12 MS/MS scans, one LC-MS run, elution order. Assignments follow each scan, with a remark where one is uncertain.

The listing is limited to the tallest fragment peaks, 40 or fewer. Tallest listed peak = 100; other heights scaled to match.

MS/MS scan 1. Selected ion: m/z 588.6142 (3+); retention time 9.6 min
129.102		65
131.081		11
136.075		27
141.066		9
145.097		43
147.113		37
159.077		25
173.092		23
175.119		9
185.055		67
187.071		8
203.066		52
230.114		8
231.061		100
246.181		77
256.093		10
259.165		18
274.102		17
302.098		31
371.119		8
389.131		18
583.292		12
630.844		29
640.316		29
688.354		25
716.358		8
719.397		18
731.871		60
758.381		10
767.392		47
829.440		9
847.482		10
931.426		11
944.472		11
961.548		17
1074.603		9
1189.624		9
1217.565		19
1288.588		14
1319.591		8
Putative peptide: DDASDADINKTKEDVK, probability 99%
Modified residues: none
Explained intensity: 65%
Backbone bonds with an ion: 9 of 15
Marked peaks: y1 (147.11) | y2 (246.18) | y6 (719.40) | y7 (847.48) | y9 (1074.60) | y11(2+) (630.84) | y12(2+) (688.35) | y13(2+) (731.87) | y14(2+) (767.39) | b2 (231.06) | b3 (302.10) | b4 (389.13) | y1-H2O (129.10) | y14-H2O(2+) (758.38) | b4-H2O (371.12) | a2 (203.07) | a3 (274.10) | int AS-CO (131.08) | int AS-H2O (141.07) | int AS (159.08) | int DA (187.07)
Likely interfering peptide: TAGTGAGYNTHGTTEGAYGPHSSR (4+, m/z 588.27): b2 (173.09) | y1 (175.12) | b3 (230.11) | y5 (583.29) | y6 (640.32) | y13 (1319.59)

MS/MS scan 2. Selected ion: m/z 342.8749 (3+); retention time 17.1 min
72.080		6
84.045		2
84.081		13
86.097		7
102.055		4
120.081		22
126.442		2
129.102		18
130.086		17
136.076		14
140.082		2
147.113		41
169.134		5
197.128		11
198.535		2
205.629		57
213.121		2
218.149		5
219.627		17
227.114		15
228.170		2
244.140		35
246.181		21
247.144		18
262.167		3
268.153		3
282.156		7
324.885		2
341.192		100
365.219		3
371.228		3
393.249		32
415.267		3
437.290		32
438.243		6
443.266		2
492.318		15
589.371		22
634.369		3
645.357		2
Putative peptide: LAYKLPGHK, probability 75%; none of these, probability 25%
Marked peaks: y1 (147.11) | y3 (341.19) | y4 (438.24) | y4(2+) (219.63) | b5 (589.37) | y1-H2O (129.10) | y1-NH3 (130.09) | immonium K-NH3 (84.08) | immonium L/I (86.10) | immonium Y (136.08)

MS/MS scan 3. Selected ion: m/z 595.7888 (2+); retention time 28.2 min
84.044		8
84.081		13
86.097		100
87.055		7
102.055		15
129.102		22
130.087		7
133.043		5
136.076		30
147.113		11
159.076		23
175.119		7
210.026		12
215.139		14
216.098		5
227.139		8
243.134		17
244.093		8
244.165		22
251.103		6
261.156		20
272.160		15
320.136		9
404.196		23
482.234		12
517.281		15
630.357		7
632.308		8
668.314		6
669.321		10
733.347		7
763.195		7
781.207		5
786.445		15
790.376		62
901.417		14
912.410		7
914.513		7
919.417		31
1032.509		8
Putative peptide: SALEGTDIC[Carbamidomethyl]PK, probability 99%
Modified residues: carbamidomethylation on C9
Explained intensity: 68%
Backbone bonds with an ion: 8 of 10
Marked peaks: y1 (147.11) | y2 (244.17) | y3 (404.20) | y4 (517.28) | y5 (632.31) | y7 (790.38) | y8 (919.42) | y9 (1032.51) | b2 (159.08) | b3 (272.16) | y1-H2O (129.10) | y1-NH3 (130.09) | y2-NH3 (227.14) | int LE-CO (215.14) | int LE (243.13) | immonium E-H2O (84.04) | immonium K-NH3 (84.08) | immonium L/I (86.10) | immonium E (102.06) | immonium C(cam) (133.04)

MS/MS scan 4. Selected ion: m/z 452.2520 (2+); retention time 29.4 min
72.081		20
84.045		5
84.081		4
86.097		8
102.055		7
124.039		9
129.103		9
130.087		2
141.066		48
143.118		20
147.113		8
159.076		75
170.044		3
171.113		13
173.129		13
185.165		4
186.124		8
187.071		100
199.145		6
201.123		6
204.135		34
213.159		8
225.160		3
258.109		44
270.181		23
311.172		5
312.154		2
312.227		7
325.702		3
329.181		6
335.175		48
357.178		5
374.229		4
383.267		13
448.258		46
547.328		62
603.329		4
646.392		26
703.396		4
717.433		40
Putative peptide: GEAVVLMGK, probability 99%
Modified residues: none
Explained intensity: 86%
Backbone bonds with an ion: 7 of 8
Marked peaks: y1 (147.11) | y2 (204.14) | y3 (335.18) | y4 (448.26) | y5 (547.33) | y6 (646.39) | y7 (717.43) | b2 (187.07) | b3 (258.11) | b4 (357.18) | y1-H2O (129.10) | y1-NH3 (130.09) | y2-H2O (186.12) | a2 (159.08) | a4 (329.18) | int AV-CO (143.12) | int AV (171.11) | int VL-CO (185.17) | int VV (199.15) | int VL (213.16) | int AVV (270.18) | int VVL (312.23) | int AVVL (383.27) | immonium V (72.08) | immonium E-H2O (84.05) | immonium K-NH3 (84.08) | immonium L/I (86.10) | immonium E (102.06)

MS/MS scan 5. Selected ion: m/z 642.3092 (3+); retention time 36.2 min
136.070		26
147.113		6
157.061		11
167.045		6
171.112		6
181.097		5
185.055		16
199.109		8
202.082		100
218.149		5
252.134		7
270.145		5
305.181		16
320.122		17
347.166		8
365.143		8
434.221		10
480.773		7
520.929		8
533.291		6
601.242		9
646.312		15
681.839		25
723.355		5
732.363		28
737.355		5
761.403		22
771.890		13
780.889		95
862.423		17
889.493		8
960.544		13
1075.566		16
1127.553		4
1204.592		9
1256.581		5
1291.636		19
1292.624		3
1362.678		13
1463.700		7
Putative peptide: SNYPTASEDAKDIVESAK, probability 99%
Modified residues: none
Explained intensity: 87%
Backbone bonds with an ion: 15 of 17
Marked peaks: y1 (147.11) | y2 (218.15) | y3 (305.18) | y4 (434.22) | y5 (533.29) | y7 (761.40) | y8 (889.49) | y9 (960.54) | y9(2+) (480.77) | y10 (1075.57) | y11 (1204.59) | y12 (1291.64) | y12(2+) (646.31) | y13 (1362.68) | y13(2+) (681.84) | y14 (1463.70) | y14(2+) (732.36) | y15(2+) (780.89) | y15(3+) (520.93) | y16(2+) (862.42) | b2 (202.08) | b3 (365.14) | y14-H2O(2+) (723.36) | y15-H2O(2+) (771.89) | b2-NH3 (185.06) | b14-H2O(2+) (737.36) | int PT-CO (171.11) | int PT-H2O (181.10) | int PT (199.11) | int PTA-H2O (252.13) | int PTA (270.15) | int PTASED (601.24)

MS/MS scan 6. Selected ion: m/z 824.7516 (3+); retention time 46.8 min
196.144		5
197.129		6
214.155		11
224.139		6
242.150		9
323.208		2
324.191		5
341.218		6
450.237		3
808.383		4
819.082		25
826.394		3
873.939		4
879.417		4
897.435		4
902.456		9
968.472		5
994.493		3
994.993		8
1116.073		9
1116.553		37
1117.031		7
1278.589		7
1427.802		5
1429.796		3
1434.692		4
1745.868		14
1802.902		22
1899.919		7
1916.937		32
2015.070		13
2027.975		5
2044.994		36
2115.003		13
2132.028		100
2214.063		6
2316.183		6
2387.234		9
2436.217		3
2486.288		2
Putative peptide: QLVSGANGPTLRPQVSC[Carbamidomethyl]ASWSTR, probability 90%
Modified residues: carbamidomethylation on C17
Explained intensity: 68%
Backbone bonds with an ion: 9 of 22
Marked peaks: y11 (1278.59) | y12 (1434.69) | y15 (1745.87) | y16 (1802.90) | y17 (1916.94) | y18(2+) (994.49) | y19 (2044.99) | y20 (2132.03) | b2 (242.15) | b3 (341.22) | y17-NH3 (1899.92) | y19-NH3 (2027.98) | y20-NH3 (2115.00) | y21-NH3 (2214.06) | b2-H2O (224.14) | b3-H2O (323.21) | b3-NH3 (324.19) | a2 (214.16) | precursor-NH3(3+) (819.08)

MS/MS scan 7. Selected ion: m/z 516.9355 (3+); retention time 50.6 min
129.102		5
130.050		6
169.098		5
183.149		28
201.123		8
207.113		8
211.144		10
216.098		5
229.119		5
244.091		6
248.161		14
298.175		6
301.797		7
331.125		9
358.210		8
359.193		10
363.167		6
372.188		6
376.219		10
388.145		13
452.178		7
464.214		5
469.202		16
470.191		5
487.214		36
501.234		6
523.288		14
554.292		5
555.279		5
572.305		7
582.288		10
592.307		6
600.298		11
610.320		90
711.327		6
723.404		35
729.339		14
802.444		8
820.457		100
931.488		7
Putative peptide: VGSQDIEPLSFQTK, probability 99%
Modified residues: none
Explained intensity: 92%
Backbone bonds with an ion: 9 of 13
Marked peaks: y2 (248.16) | y3 (376.22) | y4 (523.29) | y5 (610.32) | y6 (723.40) | y7 (820.46) | b4 (372.19) | b5 (487.21) | b6 (600.30) | b7 (729.34) | y3-H2O (358.21) | y3-NH3 (359.19) | y5-H2O (592.31) | y7-H2O (802.44) | y8-H2O (931.49) | b5-H2O (469.20) | b5-NH3 (470.19) | b6-H2O (582.29) | b7-H2O (711.33) | a2 (129.10) | a6 (572.31) | int PL-CO (183.15) | int LS (201.12) | int PL (211.14) | int SQ (216.10) | int DI (229.12) | int QD (244.09) | int PLS (298.18) | int SQD (331.13) | int SFQ (363.17) | int GSQD (388.15) | int SFQT (464.21)

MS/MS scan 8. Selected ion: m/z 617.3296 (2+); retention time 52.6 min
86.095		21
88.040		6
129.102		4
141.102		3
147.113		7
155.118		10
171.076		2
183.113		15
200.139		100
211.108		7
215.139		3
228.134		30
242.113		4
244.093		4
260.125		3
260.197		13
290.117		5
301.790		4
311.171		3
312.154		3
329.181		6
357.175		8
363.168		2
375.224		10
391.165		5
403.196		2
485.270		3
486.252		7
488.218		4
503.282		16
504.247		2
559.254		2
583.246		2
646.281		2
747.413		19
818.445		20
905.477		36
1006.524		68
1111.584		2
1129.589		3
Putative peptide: NLTSAMIQDLK, probability 99%
Modified residues: none
Explained intensity: 89%
Backbone bonds with an ion: 8 of 10
Marked peaks: y1 (147.11) | y2 (260.20) | y3 (375.22) | y4 (503.28) | y6 (747.41) | y7 (818.45) | y8 (905.48) | y9 (1006.52) | b2 (228.13) | b3 (329.18) | y1-H2O (129.10) | y4-H2O (485.27) | y4-NH3 (486.25) | b2-NH3 (211.11) | b3-H2O (311.17) | b3-NH3 (312.15) | a2 (200.14) | int LT (215.14) | int TSA-H2O (242.11) | int QD (244.09) | int TSA (260.13) | int SAM (290.12) | int IQD (357.18) | int TSAM (391.17) | int MIQD (488.22) | immonium L/I (86.10) | immonium D (88.04)

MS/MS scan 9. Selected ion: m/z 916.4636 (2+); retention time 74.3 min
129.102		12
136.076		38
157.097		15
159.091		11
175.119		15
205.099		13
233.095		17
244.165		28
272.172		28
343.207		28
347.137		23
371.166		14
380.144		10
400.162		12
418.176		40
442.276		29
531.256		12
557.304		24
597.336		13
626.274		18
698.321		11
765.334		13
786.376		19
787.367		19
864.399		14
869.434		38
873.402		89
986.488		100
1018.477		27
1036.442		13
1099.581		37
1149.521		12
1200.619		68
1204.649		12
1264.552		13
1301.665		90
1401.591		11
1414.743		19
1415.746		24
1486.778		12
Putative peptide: TMNALTTLLSNDDVAPR, probability 99%
Modified residues: none
Explained intensity: 66%
Backbone bonds with an ion: 14 of 16
Marked peaks: y1 (175.12) | y2 (272.17) | y3 (343.21) | y4 (442.28) | y5 (557.30) | y7 (786.38) | y8 (873.40) | y9 (986.49) | y10 (1099.58) | y11 (1200.62) | y12 (1301.67) | y13 (1414.74) | b2 (233.10) | b3 (347.14) | b4 (418.18) | b5 (531.26) | b4-H2O (400.16) | a2 (205.10) | y13 iso1 (1415.75)

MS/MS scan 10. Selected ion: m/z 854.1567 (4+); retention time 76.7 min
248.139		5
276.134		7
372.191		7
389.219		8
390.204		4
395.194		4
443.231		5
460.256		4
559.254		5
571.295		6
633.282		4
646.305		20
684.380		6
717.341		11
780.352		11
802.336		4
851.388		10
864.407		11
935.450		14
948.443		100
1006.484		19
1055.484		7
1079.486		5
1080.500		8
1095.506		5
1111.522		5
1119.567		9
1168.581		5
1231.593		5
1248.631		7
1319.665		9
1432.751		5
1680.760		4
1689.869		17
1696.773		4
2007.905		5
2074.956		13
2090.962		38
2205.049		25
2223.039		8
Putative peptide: GDVLM[Oxidation]TNHPSYGGTHLPDVTLIMPAFNEAGDK, probability 90%
Modified residues: oxidation on M5
Explained intensity: 50%
Backbone bonds with an ion: 9 of 31
Marked peaks: y4 (390.20) | y7 (780.35) | y8 (851.39) | y9 (948.44) | y10 (1079.49) | b6 (633.28) | b16 (1696.77) | b19 (2007.91) | b21(2+) (1111.52) | y4-H2O (372.19) | b20-H2O (2090.96) | b21-NH3 (2205.05) | int PAFNE (559.25)
Likely interfering peptide: QFLAQLAAFAPDAESK (2+, m/z 853.94): b2 (276.13) | b3 (389.22) | b4 (460.26) | y6 (646.31) | y7 (717.34) | y8 (864.41) | y9 (935.45) | y10 (1006.48) | y11 (1119.57)

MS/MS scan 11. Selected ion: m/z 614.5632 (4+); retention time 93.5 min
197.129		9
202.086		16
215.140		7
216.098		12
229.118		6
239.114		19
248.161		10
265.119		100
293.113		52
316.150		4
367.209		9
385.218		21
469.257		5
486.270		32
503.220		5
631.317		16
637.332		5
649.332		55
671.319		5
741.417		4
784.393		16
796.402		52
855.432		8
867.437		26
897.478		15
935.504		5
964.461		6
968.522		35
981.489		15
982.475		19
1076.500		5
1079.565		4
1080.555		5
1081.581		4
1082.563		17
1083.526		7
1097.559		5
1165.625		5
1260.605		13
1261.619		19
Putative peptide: YELDSLAHFLALTNAFYTHTK, probability 99%
Modified residues: none
Explained intensity: 74%
Backbone bonds with an ion: 10 of 20
Marked peaks: y2 (248.16) | y3 (385.22) | y4 (486.27) | y5 (649.33) | y6 (796.40) | y7 (867.44) | y8 (981.49) | b2 (293.11) | b9 (1076.50) | b11 (1260.61) | y3-H2O (367.21) | y5-H2O (631.32) | y8-NH3 (964.46) | b4-H2O (503.22) | a2 (265.12) | int LT-H2O (197.13) | int LT (215.14) | int TN (216.10) | int LD (229.12) | int TH (239.11) | int LDS (316.15) | int LAHF (469.26) | b11 iso1 (1261.62)

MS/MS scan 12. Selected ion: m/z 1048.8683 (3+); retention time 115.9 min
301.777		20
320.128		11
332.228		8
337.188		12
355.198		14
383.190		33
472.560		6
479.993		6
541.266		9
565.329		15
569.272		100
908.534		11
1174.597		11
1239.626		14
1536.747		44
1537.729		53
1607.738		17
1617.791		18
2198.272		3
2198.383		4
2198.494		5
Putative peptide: [Gln->pyro-Glu]-QGTIWVPTLATVESAAPQFMEDC[Carbamidomethyl]LAAVKK, probability 60%; none of these, probability 40%
Marked peaks: y13 (1536.75) | b4 (383.19) | b5 (569.27) | a4 (355.20)

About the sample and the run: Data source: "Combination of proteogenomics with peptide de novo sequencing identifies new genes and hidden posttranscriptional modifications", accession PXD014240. The sample under study is from Sordaria macrospora. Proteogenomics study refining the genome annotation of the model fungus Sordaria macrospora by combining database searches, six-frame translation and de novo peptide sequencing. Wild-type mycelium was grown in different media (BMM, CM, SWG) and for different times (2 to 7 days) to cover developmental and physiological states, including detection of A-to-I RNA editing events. Conditions of this sample: strain: R19027 (wild type); genotype: wild type; genome: PRJNA391581; material: mycelium; time: 7 days; medium: BMM liquid medium; method: trypsin digestion, pH 8. Digested with trypsin.